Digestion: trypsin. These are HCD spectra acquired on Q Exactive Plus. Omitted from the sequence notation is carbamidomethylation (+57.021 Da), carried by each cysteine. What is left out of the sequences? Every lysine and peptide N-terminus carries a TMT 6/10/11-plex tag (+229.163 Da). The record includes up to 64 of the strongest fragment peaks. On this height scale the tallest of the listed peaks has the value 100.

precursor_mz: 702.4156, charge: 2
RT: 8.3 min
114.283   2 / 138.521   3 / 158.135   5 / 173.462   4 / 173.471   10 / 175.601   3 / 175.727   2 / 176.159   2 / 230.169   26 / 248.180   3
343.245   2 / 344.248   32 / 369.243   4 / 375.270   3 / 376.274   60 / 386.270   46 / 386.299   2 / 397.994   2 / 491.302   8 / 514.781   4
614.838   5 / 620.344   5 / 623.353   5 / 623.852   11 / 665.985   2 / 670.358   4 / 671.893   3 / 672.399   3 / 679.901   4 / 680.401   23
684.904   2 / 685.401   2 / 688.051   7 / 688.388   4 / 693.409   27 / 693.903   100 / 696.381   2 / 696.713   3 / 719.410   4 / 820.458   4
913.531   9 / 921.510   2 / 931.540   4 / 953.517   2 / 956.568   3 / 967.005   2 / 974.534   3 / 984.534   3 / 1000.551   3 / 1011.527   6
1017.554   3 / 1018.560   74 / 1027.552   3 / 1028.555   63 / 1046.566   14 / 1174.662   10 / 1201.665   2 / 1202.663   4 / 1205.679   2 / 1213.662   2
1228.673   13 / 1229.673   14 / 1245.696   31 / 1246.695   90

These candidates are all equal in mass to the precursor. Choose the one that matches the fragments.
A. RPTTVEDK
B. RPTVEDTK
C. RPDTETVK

Final answer: A, RPTTVEDK. Matches among the b and y ions: 11 for A, 7 for B and 6 for C.

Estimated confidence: near certain, 99%
Marked peaks: cleaved tag 230.169 | y1 376.274 | b1 386.270 | y2 491.302 | b7²⁺ 514.781 | y3 620.344 | p-H2O²⁺ 693.409 | p-NH3²⁺ 693.903 | y4 719.410 | y5 820.458 | b6 913.531 | y6 921.510 | y7-H2O 1000.551 | b7-NH3 1011.527 | y7 1018.560 | b7 1028.555